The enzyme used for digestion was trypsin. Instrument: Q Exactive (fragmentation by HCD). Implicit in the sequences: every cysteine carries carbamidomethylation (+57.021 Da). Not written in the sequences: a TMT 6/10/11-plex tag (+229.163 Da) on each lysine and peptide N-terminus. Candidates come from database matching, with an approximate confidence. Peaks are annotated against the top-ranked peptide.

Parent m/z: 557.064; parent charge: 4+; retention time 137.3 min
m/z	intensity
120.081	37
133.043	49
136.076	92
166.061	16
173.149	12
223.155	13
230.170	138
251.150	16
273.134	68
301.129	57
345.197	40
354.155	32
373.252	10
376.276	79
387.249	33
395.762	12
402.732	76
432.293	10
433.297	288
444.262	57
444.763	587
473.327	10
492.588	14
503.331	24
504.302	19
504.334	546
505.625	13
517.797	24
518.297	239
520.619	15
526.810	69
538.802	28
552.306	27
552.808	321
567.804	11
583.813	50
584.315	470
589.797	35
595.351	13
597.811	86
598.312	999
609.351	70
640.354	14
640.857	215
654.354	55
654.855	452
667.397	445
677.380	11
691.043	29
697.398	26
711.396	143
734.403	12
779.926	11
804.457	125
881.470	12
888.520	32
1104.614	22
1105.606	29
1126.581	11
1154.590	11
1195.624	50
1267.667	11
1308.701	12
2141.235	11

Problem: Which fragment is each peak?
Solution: 376.276 y1 +K | 433.297 y2 +G | 504.334 y3 +A | 667.397 y4 +Y | 804.457 y5 +H | 402.732 y5²⁺ | 345.197 b1 +D | 387.249 b3²⁺ +KA | 888.520 b4 +D | 444.763 b4²⁺ | 518.297 b5²⁺ +F | 1195.624 b6 +C | 598.312 b6²⁺ | 1308.701 b7 +I | 654.855 b7²⁺ | 711.396 b8²⁺ +I | 779.926 b9²⁺ +H | 589.797 b6-NH3²⁺ | 552.808 precursor-NH3⁴⁺ | 223.155 int IH-CO | 251.150 int IH | 273.134 int HY-CO | 301.129 int HY | 120.081 imm(F) | 133.043 imm(C(cam)) | 136.076 imm(Y) | 230.170 tag ion

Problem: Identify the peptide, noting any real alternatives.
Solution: DKADFCIIHYAGK - 0.99

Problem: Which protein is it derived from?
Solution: Myosin-10 (MYH10, P35580), residues 571 to 583 (not unique: other genes encoding it, 1).